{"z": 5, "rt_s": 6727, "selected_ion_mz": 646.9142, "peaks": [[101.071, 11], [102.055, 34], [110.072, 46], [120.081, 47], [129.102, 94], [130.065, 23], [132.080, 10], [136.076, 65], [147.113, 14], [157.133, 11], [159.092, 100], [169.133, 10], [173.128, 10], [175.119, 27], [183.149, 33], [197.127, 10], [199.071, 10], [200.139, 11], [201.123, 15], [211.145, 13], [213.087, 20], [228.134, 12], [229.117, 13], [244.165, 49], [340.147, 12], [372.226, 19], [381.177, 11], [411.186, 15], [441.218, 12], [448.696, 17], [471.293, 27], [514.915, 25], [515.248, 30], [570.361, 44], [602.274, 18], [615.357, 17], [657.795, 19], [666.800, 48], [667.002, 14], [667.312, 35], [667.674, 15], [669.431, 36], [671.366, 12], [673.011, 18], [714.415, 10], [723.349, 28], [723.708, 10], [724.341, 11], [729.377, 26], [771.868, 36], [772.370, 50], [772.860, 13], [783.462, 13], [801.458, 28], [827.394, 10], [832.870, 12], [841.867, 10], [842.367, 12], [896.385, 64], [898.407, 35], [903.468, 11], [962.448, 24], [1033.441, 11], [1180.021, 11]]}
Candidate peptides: {"LTHFHM[Oxidation]DGAEFGHSVLQYDSSWVVVGAPK": "90%"}
Modified residues: oxidation on M6 | Chemical formula: C147H212N38O43S | Calculated mass: 3229.5291 Da | Matched intensity: 46% | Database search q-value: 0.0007 | Protein: Integrin alpha-X (Itgax, Q9QXH4) | Protein's organism: Mus musculus | Observed mass: 3229.535 Da
Labelled peaks:
ion	m/z
imm. Q	101.071
imm. E	102.055
imm. H	110.072
imm. F	120.081
y1-H2O	129.102
imm. Y	136.076
y1	147.113
imm. W	159.092
b2-H2O	197.127
internal VGA	228.134
y2	244.165
y4	372.226
y5	471.293
y6	570.361
y7	669.431
b15-H2O^2+	832.870
b15^2+	841.867
b15^2+ isotope	842.367
b16^2+	898.407
b17^2+	962.448
b21-NH3^2+	1180.021

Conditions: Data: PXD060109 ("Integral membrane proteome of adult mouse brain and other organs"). The sample was obtained from Mus musculus. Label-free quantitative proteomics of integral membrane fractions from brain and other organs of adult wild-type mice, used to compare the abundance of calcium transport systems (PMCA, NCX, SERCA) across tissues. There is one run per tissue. Experimental condition: genotype: wild type; material: spleen; extract: integral membrane fraction (carbonate-extracted); time: adult. Enzyme: trypsin.